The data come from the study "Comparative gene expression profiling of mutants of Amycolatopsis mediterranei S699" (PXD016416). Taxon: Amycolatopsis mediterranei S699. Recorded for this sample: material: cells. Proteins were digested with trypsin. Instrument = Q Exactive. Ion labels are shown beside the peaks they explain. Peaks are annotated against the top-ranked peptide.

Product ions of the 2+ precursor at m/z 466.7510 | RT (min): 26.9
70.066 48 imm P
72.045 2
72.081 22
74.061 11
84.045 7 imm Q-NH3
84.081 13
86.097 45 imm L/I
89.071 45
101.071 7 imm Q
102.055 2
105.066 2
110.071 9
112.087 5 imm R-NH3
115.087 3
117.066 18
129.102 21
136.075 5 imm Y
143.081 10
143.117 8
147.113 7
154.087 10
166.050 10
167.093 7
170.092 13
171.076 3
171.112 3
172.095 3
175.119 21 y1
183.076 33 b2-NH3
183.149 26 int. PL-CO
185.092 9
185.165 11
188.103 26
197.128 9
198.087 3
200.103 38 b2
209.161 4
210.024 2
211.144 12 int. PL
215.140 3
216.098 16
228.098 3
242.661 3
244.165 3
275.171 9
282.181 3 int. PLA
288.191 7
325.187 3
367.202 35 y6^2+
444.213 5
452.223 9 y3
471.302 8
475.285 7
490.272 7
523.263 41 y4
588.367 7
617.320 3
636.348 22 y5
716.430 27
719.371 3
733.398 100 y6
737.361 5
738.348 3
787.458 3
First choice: AQPLAYNR
Confidence in the match: 99%
Mods: none
Formula: C41H65N13O12
Precursor mass error: -0.1 ppm
Intensity explained: 52%
Backbone bonds with an ion: 5 of 7
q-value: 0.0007
Protein: Argininosuccinate lyase (argH, A0A9R0UBB9)
Residues: 319-326
Neutral mass: 931.487 Da